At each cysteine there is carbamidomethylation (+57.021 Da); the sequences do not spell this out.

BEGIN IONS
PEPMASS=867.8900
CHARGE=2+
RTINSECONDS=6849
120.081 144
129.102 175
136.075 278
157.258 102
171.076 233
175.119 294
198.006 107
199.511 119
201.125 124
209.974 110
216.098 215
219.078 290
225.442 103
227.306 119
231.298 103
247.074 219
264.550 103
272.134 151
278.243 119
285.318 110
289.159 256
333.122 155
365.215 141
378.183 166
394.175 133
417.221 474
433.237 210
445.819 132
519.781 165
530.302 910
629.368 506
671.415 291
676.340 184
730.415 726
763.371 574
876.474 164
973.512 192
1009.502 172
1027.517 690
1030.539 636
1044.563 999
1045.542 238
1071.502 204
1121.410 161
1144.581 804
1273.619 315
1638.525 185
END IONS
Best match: DMNTENGGWTVIQNR
P(correct): 0.90
Modified residues: none; Error: -7.9 ppm; Matched intensity: 47%; Backbone bonds with an ion: 11 of 14; From protein: Fibrinogen beta chain (FGB, P02675); Location: 271-285; Species: Homo sapiens
Labelled peaks: 530.302 -> y4, 1144.581 -> y10, 730.415 -> y6, 1030.539 -> y9, 629.368 -> y5, 417.221 -> y3, 1273.619 -> y11, 175.119 -> y1, 219.078 -> a2, 289.159 -> y2, 247.074 -> b2, 216.098 -> internal NT, 973.512 -> y8, 333.122 -> a3, 272.134 -> y2-NH3

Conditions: The sample under study is from Homo sapiens. Conditions of this sample: material: colon mucosa biopsy (sigmoid); clinical group: ulcerative colitis (non-inflamed tissue); method: nanoLC C18, Q Exactive Plus, positive DDA, label-free. Frag. method: HCD.